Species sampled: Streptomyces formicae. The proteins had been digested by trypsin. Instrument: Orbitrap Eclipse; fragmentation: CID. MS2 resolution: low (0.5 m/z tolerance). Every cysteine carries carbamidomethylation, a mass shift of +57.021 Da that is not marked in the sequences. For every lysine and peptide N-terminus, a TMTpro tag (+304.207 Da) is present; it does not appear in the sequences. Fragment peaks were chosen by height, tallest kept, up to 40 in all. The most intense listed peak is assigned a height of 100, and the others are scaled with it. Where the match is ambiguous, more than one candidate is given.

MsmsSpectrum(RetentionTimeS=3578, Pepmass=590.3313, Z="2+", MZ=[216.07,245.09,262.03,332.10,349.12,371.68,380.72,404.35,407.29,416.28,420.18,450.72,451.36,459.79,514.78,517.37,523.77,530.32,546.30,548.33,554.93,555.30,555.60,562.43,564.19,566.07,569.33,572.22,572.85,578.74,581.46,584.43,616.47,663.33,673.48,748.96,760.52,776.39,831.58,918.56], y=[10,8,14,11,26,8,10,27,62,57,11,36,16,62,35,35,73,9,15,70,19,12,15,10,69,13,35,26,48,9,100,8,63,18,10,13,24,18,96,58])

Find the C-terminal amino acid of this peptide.
Aspartate, i.e. D.

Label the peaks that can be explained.
y2 +QD 262.03
y3 +S 349.12
y4 +A 420.18
y6 +GS 564.19
y7 +V 663.33
y8 +L 776.39
b1 +V 404.35
b2 +L 517.37
b3 +V 616.47
b4 +G 673.48
b5 +S 760.52
b6 +A 831.58
b7 +S 918.56
y2-NH3 245.09
y3-NH3 332.10
y6-H2O 546.30
precursor-H2O++ 581.46

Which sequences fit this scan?
1. VLVGSASQD: firm